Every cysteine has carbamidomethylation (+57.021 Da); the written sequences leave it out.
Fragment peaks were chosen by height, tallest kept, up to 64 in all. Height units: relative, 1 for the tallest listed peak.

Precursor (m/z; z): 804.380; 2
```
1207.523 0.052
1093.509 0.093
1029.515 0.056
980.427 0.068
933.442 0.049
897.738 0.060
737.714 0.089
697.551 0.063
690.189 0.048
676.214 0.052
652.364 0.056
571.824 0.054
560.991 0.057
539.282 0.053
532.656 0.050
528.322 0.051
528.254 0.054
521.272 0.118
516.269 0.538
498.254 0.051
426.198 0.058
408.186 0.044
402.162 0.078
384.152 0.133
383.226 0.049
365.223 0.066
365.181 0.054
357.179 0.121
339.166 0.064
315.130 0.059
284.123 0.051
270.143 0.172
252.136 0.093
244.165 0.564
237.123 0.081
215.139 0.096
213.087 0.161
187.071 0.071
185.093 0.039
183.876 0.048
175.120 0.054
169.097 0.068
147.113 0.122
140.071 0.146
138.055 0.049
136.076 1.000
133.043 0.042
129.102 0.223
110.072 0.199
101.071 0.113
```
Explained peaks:
mz,ion
101.071,Imm-Q
129.102,y1-H2O
147.113,y1
187.071,b2
315.130,b3
365.181,y3
384.152,b4-H2O
402.162,b4
980.427,y9
1029.515,y10-CH4SO
1093.509,y10
Leading candidate: ADQSILNGESVEAM[Oxidation]K
Match confidence: very likely
Also possible: nothing close
PTMs: oxidation on M14 | Formula: C65H110N18O27S | Monoisotopic mass: 1606.7509 Da | Cleavages seen: 7 of 14 | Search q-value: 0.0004 | Organism: Trypanosoma brucei | Precursor neutral mass: 1606.745 Da

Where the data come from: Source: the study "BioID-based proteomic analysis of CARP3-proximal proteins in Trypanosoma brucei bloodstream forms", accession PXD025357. Sample origin: Trypanosoma brucei. Sample details: material: cells; time: bloodstream form. The proteins were cleaved with trypsin. Tandem mass spectra were obtained on Q Exactive. Fragment peaks have been charge-reduced to 1+ wherever their charge could be determined.